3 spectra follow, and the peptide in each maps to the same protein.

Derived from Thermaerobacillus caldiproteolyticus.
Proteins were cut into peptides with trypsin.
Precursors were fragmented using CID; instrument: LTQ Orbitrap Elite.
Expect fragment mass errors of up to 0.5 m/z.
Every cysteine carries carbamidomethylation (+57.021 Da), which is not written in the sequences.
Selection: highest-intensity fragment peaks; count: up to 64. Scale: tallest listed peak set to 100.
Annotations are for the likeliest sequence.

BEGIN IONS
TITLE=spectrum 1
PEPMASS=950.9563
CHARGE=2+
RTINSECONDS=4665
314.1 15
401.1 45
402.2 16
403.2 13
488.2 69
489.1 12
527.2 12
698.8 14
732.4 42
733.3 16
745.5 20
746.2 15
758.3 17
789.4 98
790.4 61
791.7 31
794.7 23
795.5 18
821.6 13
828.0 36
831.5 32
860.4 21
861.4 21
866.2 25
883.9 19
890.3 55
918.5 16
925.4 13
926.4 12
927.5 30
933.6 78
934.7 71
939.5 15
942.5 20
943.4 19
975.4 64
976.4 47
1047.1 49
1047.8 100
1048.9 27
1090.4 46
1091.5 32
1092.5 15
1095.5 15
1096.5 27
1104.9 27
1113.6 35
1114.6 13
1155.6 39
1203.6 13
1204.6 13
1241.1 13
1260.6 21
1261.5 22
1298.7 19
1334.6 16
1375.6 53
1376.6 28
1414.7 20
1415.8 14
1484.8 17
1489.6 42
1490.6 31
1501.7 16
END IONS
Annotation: y3 +PER 401.1; y4 +S 488.2; y6 +PF 732.4; y7 +G 789.4; y8 +E 918.5; y9 +G 975.4; y10 +D 1090.4; y11 +L 1203.6; y12 +G 1260.6; b3 +VVD 314.1; b5 +VN 527.2; b11-NH3 1095.5; y3 isotope 402.2; y4 isotope 489.1; y6 isotope 733.3; y7 isotope 790.4; y9 isotope 976.4; y10 isotope 1091.5
Proposed peptide: VVDVNNGLDGEGPFSPER
Confidence: 99%

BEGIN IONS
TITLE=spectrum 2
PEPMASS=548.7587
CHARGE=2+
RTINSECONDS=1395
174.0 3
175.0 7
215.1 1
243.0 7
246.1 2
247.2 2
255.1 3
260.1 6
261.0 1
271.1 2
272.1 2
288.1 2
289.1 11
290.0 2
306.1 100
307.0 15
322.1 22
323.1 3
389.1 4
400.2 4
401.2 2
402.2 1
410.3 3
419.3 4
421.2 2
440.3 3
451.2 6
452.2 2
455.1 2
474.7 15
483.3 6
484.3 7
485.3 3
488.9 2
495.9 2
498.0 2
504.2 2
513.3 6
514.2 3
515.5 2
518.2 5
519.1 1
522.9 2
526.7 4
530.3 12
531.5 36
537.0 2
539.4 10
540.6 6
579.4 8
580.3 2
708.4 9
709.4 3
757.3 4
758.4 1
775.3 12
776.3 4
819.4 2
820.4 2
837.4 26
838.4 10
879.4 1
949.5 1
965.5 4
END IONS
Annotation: y1 +R 175.0; y2 +F 322.1; y3 +E 451.2; y4 +K 579.4; y5 +E 708.4; y6 +E 837.4; y6++ 419.3; y7 +Q 965.5; y7++ 483.3; b2 +MQ 260.1; b3 +E 389.1; b4 +E 518.2; b6 +KE 775.3; y6-H2O 819.4; b2-NH3 243.0; b6-H2O 757.3; y7-H2O++ or y7-NH3++ 474.7; y3 isotope 452.2; b4 isotope 519.1; y4 isotope 580.3; y5 isotope 709.4; b6 isotope 776.3; y6 isotope 838.4
Proposed peptide: MQEEKEFR
Confidence: 99%

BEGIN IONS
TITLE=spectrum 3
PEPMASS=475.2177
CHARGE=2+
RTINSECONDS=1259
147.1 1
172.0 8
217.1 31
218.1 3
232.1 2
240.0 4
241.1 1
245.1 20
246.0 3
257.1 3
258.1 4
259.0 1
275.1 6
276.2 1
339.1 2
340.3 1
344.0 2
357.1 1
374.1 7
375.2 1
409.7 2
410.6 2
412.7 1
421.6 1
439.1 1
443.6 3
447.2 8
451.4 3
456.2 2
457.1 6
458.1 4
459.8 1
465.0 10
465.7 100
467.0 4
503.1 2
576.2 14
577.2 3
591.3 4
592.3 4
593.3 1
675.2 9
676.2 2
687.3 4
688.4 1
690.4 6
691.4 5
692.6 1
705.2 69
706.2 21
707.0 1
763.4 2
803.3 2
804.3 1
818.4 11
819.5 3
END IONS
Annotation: y2 +QK 275.1; y4 +GD 447.2; y5 +E 576.2; y6 +E 705.2; y7 +I 818.4; y7++ 409.7; b2 +MI 245.1; b3 +E 374.1; b4 +E 503.1; b6 +GD 675.2; b7 +Q 803.3; y2-H2O 257.1; y2-NH3 258.1; y6-H2O 687.3; a2 217.1; b3 isotope 375.2; y5 isotope 577.2; b6 isotope 676.2; y6-H2O isotope 688.4; y6 isotope 706.2; b7 isotope 804.3; y7 isotope 819.5
Proposed peptide: MIEEGDQK
Confidence: 99%

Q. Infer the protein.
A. Probable butyrate kinase (buk, A0A7V9Z3I8).

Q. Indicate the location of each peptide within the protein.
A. MQEEKEFR (1-8), VVDVNNGLDGEGPFSPER (202-219), MIEEGDQK (267-274).

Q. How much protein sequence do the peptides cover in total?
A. Residue count: 34 covered of 370 total (9%).